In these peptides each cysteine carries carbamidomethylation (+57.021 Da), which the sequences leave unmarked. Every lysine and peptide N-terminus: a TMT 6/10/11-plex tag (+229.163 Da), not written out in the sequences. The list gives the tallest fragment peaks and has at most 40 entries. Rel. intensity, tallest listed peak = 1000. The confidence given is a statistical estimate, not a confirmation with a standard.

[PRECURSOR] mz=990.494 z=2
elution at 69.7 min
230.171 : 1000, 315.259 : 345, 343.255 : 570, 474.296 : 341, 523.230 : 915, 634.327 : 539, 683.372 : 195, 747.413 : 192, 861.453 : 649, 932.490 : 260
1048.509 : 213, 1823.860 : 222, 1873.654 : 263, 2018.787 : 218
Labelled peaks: 523.230 (y4); 1048.509 (y9); 343.255 (b1 +L); 474.296 (b2 +M); 634.327 (b3 +C); 747.413 (b4 +L); 861.453 (b5 +N); 932.490 (b6 +A); 315.259 (a1); 230.171 (intact tag)
Putative peptide: LMCLNAPILSDSTCR
Probability: 99%
Modifications: only the fixed ones
Formula: C79[13C]4H143N22[15N]O26S3
Calculated mass: 1978.9841 Da
Bond coverage: 7 of 14
Organism: Danio rerio

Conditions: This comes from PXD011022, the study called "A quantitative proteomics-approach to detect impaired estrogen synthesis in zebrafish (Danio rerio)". The analysed material came from Danio rerio. Sample details: material: testis; time: 21 days exposure. For digestion, trypsin was used. The instrument used was Q Exactive.